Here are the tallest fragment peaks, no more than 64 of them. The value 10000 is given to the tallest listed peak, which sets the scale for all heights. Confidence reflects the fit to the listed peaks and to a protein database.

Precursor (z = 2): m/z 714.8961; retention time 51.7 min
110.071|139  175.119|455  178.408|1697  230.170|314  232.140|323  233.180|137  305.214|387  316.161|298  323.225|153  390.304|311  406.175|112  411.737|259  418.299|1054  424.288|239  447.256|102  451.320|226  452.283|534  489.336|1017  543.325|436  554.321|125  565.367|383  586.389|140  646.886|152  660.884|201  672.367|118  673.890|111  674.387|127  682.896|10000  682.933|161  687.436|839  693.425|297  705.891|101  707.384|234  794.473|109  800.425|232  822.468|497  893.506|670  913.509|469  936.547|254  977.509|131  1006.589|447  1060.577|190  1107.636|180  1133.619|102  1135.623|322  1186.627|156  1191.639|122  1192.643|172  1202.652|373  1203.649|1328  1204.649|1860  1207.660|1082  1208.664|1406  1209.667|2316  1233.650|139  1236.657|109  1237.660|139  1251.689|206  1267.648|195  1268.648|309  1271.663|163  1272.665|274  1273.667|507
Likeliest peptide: (+304.21)-FLQEALTM(+15.99)R (prob. 0.90)
Theoretical neutral mass: 1427.7767 Da; Matched intensity: 45%; Protein match: Focal adhesion kinase 1 (PTK2, Q05397); Protein positions: 468-476; Species: Homo sapiens; Neutral mass: 1427.778 Da
Annotated peaks:
110.071|139(n/a)  175.119|455(y1)  178.408|1697(n/a)  230.170|314(n/a)  232.140|323(n/a)  233.180|137(n/a)  305.214|387(whole tag)  316.161|298(n/a)  323.225|153(n/a)  390.304|311(n/a)  406.175|112(y3-NH3)  411.737|259(n/a)  418.299|1054(n/a)  424.288|239(a1)  447.256|102(n/a)  451.320|226(n/a)  452.283|534(b1)  489.336|1017(n/a)  543.325|436(y5-CH4SO)  554.321|125(n/a)  565.367|383(b2)  586.389|140(n/a)  646.886|152(n/a)  660.884|201(n/a)  672.367|118(y6-CH4SO)  673.890|111(n/a)  674.387|127(n/a)  682.896|10000(parent-CH4SO(2+))  682.933|161(n/a)  687.436|839(n/a)  693.425|297(b3)  705.891|101(parent-H2O(2+))  707.384|234(n/a)  794.473|109(a4)  800.425|232(y7-CH4SO)  822.468|497(b4)  893.506|670(b5)  913.509|469(y8-CH4SO)  936.547|254(n/a)  977.509|131(y8)  1006.589|447(b6)  1060.577|190(n/a)  1107.636|180(b7)  1133.619|102(n/a)  1135.623|322(n/a)  1186.627|156(n/a)  1191.639|122(n/a)  1192.643|172(n/a)  1202.652|373(n/a)  1203.649|1328(n/a)  1204.649|1860(n/a)  1207.660|1082(n/a)  1208.664|1406(n/a)  1209.667|2316(n/a)  1233.650|139(n/a)  1236.657|109(b8-H2O)  1237.660|139(b8-H2O+i)  1251.689|206(n/a)  1267.648|195(n/a)  1268.648|309(n/a)  1271.663|163(n/a)  1272.665|274(n/a)  1273.667|507(n/a)

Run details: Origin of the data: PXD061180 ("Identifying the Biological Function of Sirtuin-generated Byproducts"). Species sampled: Homo sapiens. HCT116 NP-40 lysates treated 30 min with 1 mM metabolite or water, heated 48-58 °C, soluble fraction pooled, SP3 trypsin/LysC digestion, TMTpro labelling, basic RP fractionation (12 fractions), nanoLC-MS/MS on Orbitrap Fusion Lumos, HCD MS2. Sample conditions: strain: HCT116; material: cell lysate; extract: soluble fraction after 48-58 °C heat gradient; multiplexed treatments: water control, O-acetyl-ADP-ribose, ADP-ribose, nicotinamide, NAD, AMP (1 mM each). Proteolysis was carried out with trypsin. Data were collected with HCD fragmentation on Orbitrap Fusion Lumos.